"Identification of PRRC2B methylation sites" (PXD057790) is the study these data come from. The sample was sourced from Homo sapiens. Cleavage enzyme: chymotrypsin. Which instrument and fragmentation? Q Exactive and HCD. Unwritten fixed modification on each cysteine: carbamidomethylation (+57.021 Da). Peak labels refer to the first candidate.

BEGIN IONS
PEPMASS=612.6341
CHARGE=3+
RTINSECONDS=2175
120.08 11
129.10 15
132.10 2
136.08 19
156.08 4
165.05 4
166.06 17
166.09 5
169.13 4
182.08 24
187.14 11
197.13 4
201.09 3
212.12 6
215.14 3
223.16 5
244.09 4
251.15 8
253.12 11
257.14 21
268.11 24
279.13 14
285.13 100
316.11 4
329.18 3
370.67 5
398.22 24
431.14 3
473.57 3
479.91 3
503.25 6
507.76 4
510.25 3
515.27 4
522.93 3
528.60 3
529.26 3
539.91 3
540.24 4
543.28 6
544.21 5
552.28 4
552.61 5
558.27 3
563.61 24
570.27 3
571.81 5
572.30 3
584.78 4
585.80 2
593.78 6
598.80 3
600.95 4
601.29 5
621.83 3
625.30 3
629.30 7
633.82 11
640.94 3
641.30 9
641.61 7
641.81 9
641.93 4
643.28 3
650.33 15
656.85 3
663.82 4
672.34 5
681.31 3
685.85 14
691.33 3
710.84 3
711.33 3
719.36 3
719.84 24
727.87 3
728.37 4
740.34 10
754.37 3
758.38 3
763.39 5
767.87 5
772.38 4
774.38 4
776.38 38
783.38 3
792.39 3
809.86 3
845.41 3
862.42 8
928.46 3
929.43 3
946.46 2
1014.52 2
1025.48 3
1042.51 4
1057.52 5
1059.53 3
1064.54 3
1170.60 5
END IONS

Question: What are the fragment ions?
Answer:
imm. F 120.08
imm. Y 136.08
y1 182.08
int(EA) 201.09
int(HL-CO) 223.16
int(GDA) 244.09
int(HL) 251.15
y2 253.12
a2 257.14
b2 285.13
int(KEA) 329.18
b3 398.22
y4 510.25
y15+++ 563.61
b5 570.27
y11-NH3++ 625.30
y11++ 633.82
b6 641.30
b12++ 663.82
y6 681.31
y12++ 691.33
y13-H2O++ 710.84
y13-NH3++ 711.33
b13-NH3++ 719.36
y13++ 719.84
b13++ 727.87
b13++ M+1 728.37
y14-NH3++ 767.87
y14++ 776.38
b14-H2O++ 783.38
b14++ 792.39
y9 1064.54

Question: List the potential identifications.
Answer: FHLGDAMQRVGNKEAY - 99%